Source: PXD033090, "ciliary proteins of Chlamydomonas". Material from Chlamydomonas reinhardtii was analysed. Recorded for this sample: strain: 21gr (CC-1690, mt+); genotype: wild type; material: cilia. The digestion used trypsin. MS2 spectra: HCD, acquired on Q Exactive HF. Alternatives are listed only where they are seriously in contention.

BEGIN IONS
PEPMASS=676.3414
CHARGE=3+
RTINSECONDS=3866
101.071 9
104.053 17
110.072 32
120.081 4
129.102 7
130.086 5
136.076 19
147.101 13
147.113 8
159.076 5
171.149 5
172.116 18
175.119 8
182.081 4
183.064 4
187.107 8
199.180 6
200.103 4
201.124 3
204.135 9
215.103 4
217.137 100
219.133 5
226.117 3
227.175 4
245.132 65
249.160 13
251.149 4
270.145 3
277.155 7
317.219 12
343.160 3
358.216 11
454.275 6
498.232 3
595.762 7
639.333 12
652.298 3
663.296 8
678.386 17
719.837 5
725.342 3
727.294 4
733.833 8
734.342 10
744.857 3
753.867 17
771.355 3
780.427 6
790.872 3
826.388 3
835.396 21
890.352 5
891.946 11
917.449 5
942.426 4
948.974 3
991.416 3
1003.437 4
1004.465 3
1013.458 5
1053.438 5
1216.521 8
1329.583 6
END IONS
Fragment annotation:
- y1+ +K, 147.113
- y2+ +G, 204.135
- y3+ +I, 317.219
- y4+ +H, 454.275
- y7+ +TPQ, 780.427
- y11++, 639.333
- y14++ +GGD, 753.867
- y15++ +Y, 835.396
- y16++ +I, 891.946
- b2+ +ML, 245.132
- b3+ +I, 358.216
- y1-H2O+, 129.102
- y1-NH3+, 130.086
- y2-NH3+, 187.107
- y14-H2O++, 744.857
- y15-H2O++, 826.388
- a2+, 217.137
- internal LI-CO, 199.180
- internal PQ, 226.117
- internal LI, 227.175
- internal IY-CO, 249.160
- internal HI, 251.149
- internal IY, 277.155
- internal DERP, 498.232
- Q immonium, 101.071
- M immonium, 104.053
- H immonium, 110.072
- Y immonium, 136.076
Likeliest peptide: MLIYGGDERPDTPQHIGK (very strong, 99%)
Modifications: none; Formula: C88H139N25O28S; Monoisotopic mass: 2025.9942 Da; Share of listed intensity explained: 68%